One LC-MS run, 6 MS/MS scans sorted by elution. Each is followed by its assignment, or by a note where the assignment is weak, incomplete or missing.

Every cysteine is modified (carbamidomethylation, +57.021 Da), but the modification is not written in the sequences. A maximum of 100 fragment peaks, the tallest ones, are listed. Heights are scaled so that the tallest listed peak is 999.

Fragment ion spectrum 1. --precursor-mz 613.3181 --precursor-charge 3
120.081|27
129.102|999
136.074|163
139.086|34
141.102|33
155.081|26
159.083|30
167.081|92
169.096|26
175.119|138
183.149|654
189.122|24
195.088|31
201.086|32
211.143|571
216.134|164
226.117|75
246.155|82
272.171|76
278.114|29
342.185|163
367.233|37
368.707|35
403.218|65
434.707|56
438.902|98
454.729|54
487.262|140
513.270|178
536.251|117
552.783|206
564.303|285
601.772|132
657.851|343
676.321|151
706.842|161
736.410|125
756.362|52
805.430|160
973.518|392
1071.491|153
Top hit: SKPIPIMPAS(+79.97)PQKGHAV
Confidence: good
Molecular formula: C79H133N22O24PS
Explained intensity: 37%
Species: Homo sapiens
Peptide ends: one end was not made by the enzyme
Assigned peaks: 189.122 = y2; 216.134 = b2; 342.185 = internal PIM; 368.707 = y7^2; 403.218 = y8-H3PO4^2; 487.262 = y10-H3PO4^2; 536.251 = y10^2; 552.783 = y11-H3PO4^2; 601.772 = y11^2; 657.851 = y13-H3PO4^2; 706.842 = y13^2; 736.410 = y7; 805.430 = y8-H3PO4; 973.518 = y10-H3PO4; 1071.491 = y10

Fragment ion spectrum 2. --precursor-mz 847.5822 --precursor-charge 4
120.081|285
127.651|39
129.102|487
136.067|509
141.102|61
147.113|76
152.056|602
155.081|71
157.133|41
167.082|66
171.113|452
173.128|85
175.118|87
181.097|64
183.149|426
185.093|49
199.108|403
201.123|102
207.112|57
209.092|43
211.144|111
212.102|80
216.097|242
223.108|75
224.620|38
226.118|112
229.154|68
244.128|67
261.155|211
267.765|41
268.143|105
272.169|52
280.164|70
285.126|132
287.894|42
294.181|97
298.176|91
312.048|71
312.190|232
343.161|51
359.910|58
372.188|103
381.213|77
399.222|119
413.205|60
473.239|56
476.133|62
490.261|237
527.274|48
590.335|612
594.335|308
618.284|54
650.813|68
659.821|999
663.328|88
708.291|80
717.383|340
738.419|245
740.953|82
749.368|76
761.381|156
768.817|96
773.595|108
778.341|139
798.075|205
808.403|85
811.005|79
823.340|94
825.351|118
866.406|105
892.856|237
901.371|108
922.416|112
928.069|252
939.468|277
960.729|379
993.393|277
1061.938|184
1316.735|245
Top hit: TPLSFTNPLHS(+79.97)DDS(+79.97)DS(+79.97)DERNSDGAVTQNK
Confidence: tentative
Competing matches: TPLSFTNPLHS(+79.97)DDSDS(+79.97)DERNS(+79.97)DGAVTQNK (speculative); TPLSFTNPLHS(+79.97)DDS(+79.97)DSDERNS(+79.97)DGAVTQNK (speculative)
These differ only in where the modification sits.
Species: Homo sapiens
Assigned peaks under the best match: 120.081 = Imm-F; 129.102 = y1-H2O; 147.113 = y1; 171.113 = a2; 181.097 = b2-H2O; 199.108 = b2; 244.128 = y2-NH3; 261.155 = y2; 280.164 = internal PLS-H2O; 294.181 = b3-H2O; 298.176 = internal PLS; 312.190 = b3; 343.161 = internal DGAV; 372.188 = y3-NH3; 381.213 = b4-H2O; 399.222 = b4; 473.239 = y4-NH3; 490.261 = y4; 650.813 = y12-H2O^2; 659.821 = y12^2; 717.383 = y7; 761.381 = b7; 892.856 = y16-H3PO4^2

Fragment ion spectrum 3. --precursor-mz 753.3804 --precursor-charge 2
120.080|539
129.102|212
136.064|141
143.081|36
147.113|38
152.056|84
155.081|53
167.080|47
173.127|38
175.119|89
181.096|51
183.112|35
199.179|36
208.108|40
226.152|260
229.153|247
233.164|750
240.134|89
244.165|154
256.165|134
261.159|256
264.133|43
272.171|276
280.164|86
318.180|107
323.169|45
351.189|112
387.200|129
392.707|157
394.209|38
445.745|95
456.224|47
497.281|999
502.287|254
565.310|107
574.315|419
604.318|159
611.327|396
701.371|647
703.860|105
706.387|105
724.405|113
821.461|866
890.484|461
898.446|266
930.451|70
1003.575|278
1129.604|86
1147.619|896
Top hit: FIGSIS(+79.97)PLNPQPR
Confidence: firm
Molecular formula: C65H105N18O21P
Explained intensity: 65%
Species: Homo sapiens
Assigned peaks: 120.080 = Imm-F; 175.119 = y1; 233.164 = a2; 261.159 = b2; 272.171 = y2; 318.180 = b3; 323.169 = internal PQP; 387.200 = b4-H2O; 445.745 = y8-H3PO4^2; 497.281 = y4; 502.287 = y9-H3PO4^2; 574.315 = y11-H3PO4^2; 611.327 = y5; 724.405 = y6; 821.461 = y7; 890.484 = y8-H3PO4; 1003.575 = y9-H3PO4; 1147.619 = y11-H3PO4

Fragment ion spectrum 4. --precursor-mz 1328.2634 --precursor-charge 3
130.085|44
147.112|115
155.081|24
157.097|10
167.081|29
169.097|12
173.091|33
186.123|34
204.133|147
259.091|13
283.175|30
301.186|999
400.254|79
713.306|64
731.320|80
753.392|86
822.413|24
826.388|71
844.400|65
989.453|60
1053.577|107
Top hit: TAGEDTGVIYPSVEDSQEVCTTSFSTS(+79.97)PPSQLMVPGK at M+1
Confidence: speculative
Competing matches: TAGEDTGVIYPSVEDS(+79.97)QEVCTTSFSTSPPSQLMVPGK at M+1 (speculative); TAGEDTGVIYPS(+79.97)VEDSQEVCTTSFSTSPPSQLMVPGK at M+1 (speculative)
These differ only in where the modification sits.
Assigned peaks under the best match: 130.085 = y1-NH3; 147.112 = y1; 155.081 = b2-H2O; 157.097 = internal GV; 173.091 = b2; 186.123 = y2-H2O; 204.133 = y2; 283.175 = y3-H2O; 301.186 = y3; 400.254 = y4; 713.306 = b8-H2O; 731.320 = b8; 826.388 = b9-H2O; 844.400 = b9; 989.453 = b10-H2O; 1053.577 = y10

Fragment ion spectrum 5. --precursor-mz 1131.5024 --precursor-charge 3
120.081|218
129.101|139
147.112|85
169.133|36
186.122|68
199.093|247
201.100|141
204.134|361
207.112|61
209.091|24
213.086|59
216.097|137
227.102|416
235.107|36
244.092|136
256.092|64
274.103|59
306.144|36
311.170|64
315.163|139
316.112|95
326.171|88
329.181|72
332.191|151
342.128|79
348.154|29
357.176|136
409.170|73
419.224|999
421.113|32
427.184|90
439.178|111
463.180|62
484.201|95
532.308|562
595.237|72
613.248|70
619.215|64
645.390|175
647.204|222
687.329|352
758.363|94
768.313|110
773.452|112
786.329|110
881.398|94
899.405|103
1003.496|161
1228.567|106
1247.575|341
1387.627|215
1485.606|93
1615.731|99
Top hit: QDLSEGSSISQLSFAEDIS(+79.97)ADEDDQILSQGK
Confidence: good
Molecular formula: C137H219N36O62P
Explained intensity: 68%
Species: Homo sapiens
Peptide ends: one end was not made by the enzyme
Assigned peaks: 120.081 = Imm-F; 129.101 = y1-H2O; 147.112 = y1; 186.122 = y2-H2O; 204.134 = y2; 207.112 = internal SF-CO; 216.097 = a2; 235.107 = internal SF; 244.092 = b2; 256.092 = internal SEG-H2O; 274.103 = internal SEG; 306.144 = internal SFA; 315.163 = y3-NH3; 316.112 = internal AED; 329.181 = a3; 332.191 = y3; 348.154 = internal FAE; 357.176 = b3; 419.224 = y4; 427.184 = b4-NH3; 463.180 = internal FAED; 532.308 = y5; 613.248 = b6-NH3; 645.390 = y6; 773.452 = y7; 786.329 = b8-H2O; 899.405 = b9-H2O; 1003.496 = y9; 1228.567 = b12-NH3; 1247.575 = y11; 1387.627 = y13-H3PO4; 1485.606 = y13; 1615.731 = y15-H3PO4

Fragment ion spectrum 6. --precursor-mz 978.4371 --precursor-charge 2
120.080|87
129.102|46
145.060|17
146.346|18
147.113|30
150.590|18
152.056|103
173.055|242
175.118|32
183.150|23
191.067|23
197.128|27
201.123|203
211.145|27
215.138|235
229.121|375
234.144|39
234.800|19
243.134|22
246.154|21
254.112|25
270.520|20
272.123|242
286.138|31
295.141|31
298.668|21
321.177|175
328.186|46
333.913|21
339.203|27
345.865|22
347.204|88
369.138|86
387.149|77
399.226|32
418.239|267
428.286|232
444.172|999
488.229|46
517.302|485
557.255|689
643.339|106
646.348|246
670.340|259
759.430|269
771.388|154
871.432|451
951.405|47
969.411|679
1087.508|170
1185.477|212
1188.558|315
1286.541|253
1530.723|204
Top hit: DLVTDS(+79.97)DEEILEVATAR
Confidence: tentative
Competing matches: DLVT(+79.97)DSDEEILEVATAR (speculative)
These differ only in where the modification sits.
Species: Homo sapiens
Assigned peaks under the best match: 175.118 = y1; 201.123 = a2; 229.121 = b2; 246.154 = y2; 328.186 = b3; 347.204 = y3; 418.239 = y4; 517.302 = y5; 646.348 = y6; 759.430 = y7; 1530.723 = y14-H3PO4

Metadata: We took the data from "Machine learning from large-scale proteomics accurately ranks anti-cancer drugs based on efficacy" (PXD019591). Species sampled: Homo sapiens. Experimental condition: material: cancer cell line. Protein digestion was performed with trypsin. The mass spectrometer was Q Exactive Plus.